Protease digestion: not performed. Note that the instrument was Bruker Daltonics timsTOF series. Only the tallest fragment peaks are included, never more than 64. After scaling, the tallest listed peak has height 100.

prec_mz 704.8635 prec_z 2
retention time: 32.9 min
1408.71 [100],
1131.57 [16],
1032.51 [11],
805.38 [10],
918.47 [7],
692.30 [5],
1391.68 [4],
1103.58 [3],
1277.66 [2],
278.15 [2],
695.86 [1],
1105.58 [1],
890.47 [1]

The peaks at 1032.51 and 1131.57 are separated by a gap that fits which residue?
Observed difference: 99.06. Matching residue: valine (V). Residue mass: 99.07.

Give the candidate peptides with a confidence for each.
{"REYQDLLNVKM": "99%"}

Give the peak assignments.
278.15 (y2), 692.30 (b5), 805.38 (b6), 918.47 (b7), 1032.51 (b8), 1131.57 (b9), 890.47 (a7), 1103.58 (a9), 695.86 (prec-H2O++), 1408.71 (prec)

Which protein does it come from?
Alpha-internexin (INA, Q16352), residues 377 to 387 (other genes whose proteins hold it: 4).

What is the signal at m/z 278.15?
m/z 278.15 is due to y2, that is, the last 2 residues (KM), charge 1+.

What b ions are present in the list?
b5, b6, b7, b8 and b9.